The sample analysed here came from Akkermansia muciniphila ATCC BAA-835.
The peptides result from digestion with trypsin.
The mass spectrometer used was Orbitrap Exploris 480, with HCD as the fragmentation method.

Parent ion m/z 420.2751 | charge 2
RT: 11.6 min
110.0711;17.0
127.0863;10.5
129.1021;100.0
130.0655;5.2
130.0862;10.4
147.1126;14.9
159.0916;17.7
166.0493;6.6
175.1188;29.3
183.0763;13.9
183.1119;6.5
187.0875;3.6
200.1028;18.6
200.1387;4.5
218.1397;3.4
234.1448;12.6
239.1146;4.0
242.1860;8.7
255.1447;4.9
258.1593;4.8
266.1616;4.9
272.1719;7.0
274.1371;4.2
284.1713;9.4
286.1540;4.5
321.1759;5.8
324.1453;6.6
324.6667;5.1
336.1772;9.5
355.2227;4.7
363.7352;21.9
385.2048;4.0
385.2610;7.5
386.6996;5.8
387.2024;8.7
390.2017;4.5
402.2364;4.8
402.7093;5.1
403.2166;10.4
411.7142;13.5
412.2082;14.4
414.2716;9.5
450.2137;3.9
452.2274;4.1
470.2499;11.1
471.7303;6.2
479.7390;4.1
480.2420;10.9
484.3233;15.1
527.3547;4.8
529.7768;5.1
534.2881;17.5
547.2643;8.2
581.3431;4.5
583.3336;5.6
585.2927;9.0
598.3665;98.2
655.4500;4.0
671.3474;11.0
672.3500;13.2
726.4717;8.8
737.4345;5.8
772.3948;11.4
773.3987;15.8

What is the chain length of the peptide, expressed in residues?
Residue count: 7.

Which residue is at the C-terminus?
R, arginine.

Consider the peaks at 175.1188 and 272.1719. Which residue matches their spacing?
The peaks are 97.0531 apart, matching proline (P) with residue mass 97.0528.

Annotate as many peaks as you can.
- 175.12: y1 +R
- 272.17: y2 +P
- 484.32: y4 +VI
- 598.37: y5 +N
- 363.74: y6^2 +K
- 242.19: b2 +LK
- 255.14: y2-NH3
- 581.34: y5-NH3
- 355.22: y6-NH3^2

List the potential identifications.
LKNVIPR, 0.99
Likely also present: AQVWTHGGVSSK/3 at m/z 419.55, with y1 147.11, b2 200.10, y2 234.14, y3 321.18, y6 534.29, y7 671.35, y8 772.39